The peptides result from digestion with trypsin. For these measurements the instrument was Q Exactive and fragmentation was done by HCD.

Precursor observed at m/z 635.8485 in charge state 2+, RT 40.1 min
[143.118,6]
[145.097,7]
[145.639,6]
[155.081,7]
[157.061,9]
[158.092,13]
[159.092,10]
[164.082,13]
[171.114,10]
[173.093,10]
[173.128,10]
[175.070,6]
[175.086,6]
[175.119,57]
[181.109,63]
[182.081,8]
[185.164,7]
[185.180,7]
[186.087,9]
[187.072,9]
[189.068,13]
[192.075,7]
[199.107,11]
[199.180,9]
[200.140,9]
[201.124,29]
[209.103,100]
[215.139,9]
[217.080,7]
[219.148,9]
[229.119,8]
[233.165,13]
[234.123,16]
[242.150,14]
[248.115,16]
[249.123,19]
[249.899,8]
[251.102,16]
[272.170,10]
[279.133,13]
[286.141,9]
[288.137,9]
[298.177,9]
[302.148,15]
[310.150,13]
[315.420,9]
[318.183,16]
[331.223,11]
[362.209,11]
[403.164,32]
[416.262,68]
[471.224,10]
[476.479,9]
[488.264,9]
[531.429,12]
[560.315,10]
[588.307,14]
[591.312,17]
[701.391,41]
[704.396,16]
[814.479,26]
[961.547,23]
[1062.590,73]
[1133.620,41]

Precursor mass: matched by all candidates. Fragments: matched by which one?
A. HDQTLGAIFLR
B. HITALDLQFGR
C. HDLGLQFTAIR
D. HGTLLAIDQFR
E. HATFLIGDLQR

HATFLIGDLQR, candidate E. Looking at matched b and y ions, we get 2 for A, 2 for B, 2 for C, 2 for D and 10 for E.

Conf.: 99%
Assignments: int. IG-CO at 143.118 | int. AT-CO at 145.097 | int. AT-H2O at 155.081 | y1-NH3 at 158.092 | int. IG at 171.114 | int. AT at 173.093 | y1 at 175.119 | a2 at 181.109 | int. DL-CO at 201.124 | b2 at 209.103 | int. DL at 229.119 | int. LQ at 242.150 | int. TF at 249.123 | y5-NH3++ at 286.141 | b3 at 310.150 | int. TFL at 362.209 | y3 at 416.262 | y5 at 588.307 | y6 at 701.391 | y7 at 814.479 | y8 at 961.547 | y9 at 1062.590 | y10 at 1133.620